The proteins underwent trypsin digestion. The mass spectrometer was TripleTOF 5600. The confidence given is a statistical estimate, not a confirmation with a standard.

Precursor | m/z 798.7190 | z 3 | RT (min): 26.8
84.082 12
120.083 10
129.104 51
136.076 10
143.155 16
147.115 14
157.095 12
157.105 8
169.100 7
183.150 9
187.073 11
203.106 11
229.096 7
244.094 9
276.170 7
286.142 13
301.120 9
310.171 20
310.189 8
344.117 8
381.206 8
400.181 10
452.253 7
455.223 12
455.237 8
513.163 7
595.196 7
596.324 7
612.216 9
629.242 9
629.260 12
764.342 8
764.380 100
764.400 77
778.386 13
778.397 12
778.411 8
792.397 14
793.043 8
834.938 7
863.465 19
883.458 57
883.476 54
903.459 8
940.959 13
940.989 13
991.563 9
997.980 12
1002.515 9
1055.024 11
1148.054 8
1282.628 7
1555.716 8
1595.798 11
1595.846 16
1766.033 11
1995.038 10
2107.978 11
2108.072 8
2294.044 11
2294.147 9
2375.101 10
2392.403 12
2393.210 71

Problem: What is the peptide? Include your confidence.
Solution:
* VGENNDPLSGEGSFKVPAGSAAYK (99%)

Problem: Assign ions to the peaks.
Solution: 84.08 is imm(K-NH3) | 120.08 is imm(F) | 129.10 is a2 | 136.08 is imm(Y) | 147.12 is y1 | 157.10 is b2 | 187.07 is internal-GE | 229.10 is internal-NN | 244.09 is internal-EN | 276.17 is internal-FK | 286.14 is b3 | 310.17 is y2 | 381.21 is y3 | 400.18 is b4 | 452.25 is y4 | 612.22 is b6-NH3 | 629.26 is b6 | 764.40 is y8 | 778.39 is y16++ | 793.04 is prec-NH3+++ | 834.94 is y17++ | 863.47 is y9 | 883.46 is y18++ | 940.96 is y19++ | 991.56 is y10 | 997.98 is y20++ | 1055.02 is y21++ | 1148.05 is y23++

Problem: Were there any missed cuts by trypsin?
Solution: n = 1; after K15.

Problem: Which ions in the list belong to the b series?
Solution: b2, b3, b4 and b6.

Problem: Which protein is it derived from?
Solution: Peptidase S8 and S53, subtilisin, kexin, sedolisin (SGL43_05262, A0ABM9H3L1), residues 962 to 985.

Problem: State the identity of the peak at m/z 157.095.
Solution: It is b2 at m/z 157.095: the first 2 residues (VG), charge 1+.